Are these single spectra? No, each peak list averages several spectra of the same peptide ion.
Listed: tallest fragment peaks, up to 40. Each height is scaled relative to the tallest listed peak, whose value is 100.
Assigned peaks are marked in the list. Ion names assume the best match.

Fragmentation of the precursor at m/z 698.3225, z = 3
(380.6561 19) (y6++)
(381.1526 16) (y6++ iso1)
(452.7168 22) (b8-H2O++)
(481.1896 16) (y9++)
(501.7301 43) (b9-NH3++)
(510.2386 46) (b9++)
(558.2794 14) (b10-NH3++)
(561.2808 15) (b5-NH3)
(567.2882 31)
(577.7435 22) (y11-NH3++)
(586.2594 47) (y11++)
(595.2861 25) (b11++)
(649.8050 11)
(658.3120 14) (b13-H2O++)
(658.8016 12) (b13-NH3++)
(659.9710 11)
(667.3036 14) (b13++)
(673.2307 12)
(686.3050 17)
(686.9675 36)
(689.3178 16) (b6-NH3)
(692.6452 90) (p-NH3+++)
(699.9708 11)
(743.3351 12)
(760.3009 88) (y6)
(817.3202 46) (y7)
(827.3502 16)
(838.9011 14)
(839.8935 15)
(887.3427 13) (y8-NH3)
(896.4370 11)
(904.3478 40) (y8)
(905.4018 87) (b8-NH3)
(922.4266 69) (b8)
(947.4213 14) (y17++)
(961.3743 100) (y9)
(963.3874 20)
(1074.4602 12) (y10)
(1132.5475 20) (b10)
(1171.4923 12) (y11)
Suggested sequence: QAQIHQSEPLGSGPDDEER
Probability: 0.90
Close rivals: -
Modifications: none | Molecular formula: C85H133N27O35 | Theoretical neutral mass: 2091.9457 Da | Share of listed intensity explained: 81%

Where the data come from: Source species: Zea mays. Dissociation method: CID.